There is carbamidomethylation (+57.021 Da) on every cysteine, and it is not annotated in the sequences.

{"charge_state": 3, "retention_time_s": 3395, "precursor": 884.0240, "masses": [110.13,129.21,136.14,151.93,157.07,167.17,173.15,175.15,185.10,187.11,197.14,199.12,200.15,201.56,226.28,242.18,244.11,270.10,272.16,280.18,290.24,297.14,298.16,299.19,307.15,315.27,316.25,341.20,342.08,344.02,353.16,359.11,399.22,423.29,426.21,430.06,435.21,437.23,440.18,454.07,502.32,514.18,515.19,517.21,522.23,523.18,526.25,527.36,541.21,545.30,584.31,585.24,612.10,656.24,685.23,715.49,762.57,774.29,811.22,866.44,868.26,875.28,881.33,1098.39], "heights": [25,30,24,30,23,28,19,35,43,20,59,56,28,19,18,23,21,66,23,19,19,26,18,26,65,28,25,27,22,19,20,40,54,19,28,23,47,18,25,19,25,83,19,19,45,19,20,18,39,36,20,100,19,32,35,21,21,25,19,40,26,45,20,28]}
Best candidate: (+26)-DGAEDAQDDLAPSIQDDGCESGACK 0.90
Calculated mass: 2649.0443 Da; Matched intensity: 36%; Bond coverage: 13 of 24; Stretches of unproven order: D1-G2, Q7-A11, P12-S13, I14-Q15, C19-E20, G22-A23, C24-K25
Labelled peaks: 199.12 is b(2); 242.18 is a(3); 270.10 is b(3); 307.15 is y(2); 399.22 is b(4); 435.21 is y(4); 514.18 is b(5); 515.19 is b(5) isotope; 522.23 is y(5); 523.18 is y(5) isotope; 585.24 is b(6); 656.24 is b(13) 2+; 762.57 is y(14) 2+; 811.22 is y(7); 868.26 is y(8); 1098.39 is y(10)

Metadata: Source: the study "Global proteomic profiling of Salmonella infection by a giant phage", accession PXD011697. Sample species: Salmonella phage SPN3US. For digestion, trypsin was used. Instrument | Orbitrap Fusion Lumos. Expect fragment mass errors of up to 0.5 m/z.